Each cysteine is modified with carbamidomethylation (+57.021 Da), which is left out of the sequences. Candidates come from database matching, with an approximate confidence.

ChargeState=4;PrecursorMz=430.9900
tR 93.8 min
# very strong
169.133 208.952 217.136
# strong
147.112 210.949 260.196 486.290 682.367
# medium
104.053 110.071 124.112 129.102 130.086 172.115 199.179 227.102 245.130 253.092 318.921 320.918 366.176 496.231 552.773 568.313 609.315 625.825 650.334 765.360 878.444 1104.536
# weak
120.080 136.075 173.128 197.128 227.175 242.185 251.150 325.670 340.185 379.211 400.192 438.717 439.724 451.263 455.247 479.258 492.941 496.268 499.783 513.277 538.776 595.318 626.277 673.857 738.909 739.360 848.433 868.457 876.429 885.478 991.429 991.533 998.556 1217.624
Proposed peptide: LMILDHIQRDPEIK (high)
Precursor error: -1.9 ppm; Matched intensity: 52%; Cleavages seen: 10 of 13; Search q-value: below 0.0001
Assigned peaks:
* 217.136 = a_2
* 486.290 = y_4
* 260.196 = y_2
* 147.112 = y_1
* 682.367 = y_11^2
* 129.102 = y_1-H2O
* 130.086 = y_1-NH3
* 625.825 = y_10^2
* 199.179 = int IL-CO
* 568.313 = y_9^2
* 104.053 = imm. M
* 366.176 = int LDH
* 245.130 = b_2
* 253.092 = int DH
* 110.071 = imm. H
* 227.102 = int PE
* 885.478 = y_7
* 998.556 = y_8
* 738.909 = y_12^2
* 492.941 = y_12^3
* 340.185 = int PEI
* 513.277 = int IQRD
* 455.247 = y_11^3
* 673.857 = y_11-NH3^2
* 479.258 = int ILDH
* 499.783 = y_8^2
* 242.185 = y_2-H2O
* 227.175 = int IL
* 400.192 = int QRD
* 251.150 = int HI
* 379.211 = y_6^2

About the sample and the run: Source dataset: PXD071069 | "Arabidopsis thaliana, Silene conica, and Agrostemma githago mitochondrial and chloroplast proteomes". The study asks how loss of mitochondrial tRNA and ribosomal protein genes has reshaped the mitochondrial translation machinery, by comparing proteomes of purified mitochondria, purified chloroplasts and total leaf tissue across flowering plants with different mitochondrial gene content. Two biological replicates were taken per species and sample type. This subset holds the Arabidopsis thaliana purified chloroplast replicates. Recorded for this sample: organism: Arabidopsis thaliana; strain: Col-0; material: purified chloroplasts from rosette leaves; time: about 9 weeks after sowing; medium: potting mix, short day (10 h light); extract: PreOmics iST lysis, S-trap tryptic digest. Protein digestion was performed with trypsin. Fragmentation was carried out by HCD, with Q Exactive HF as the instrument.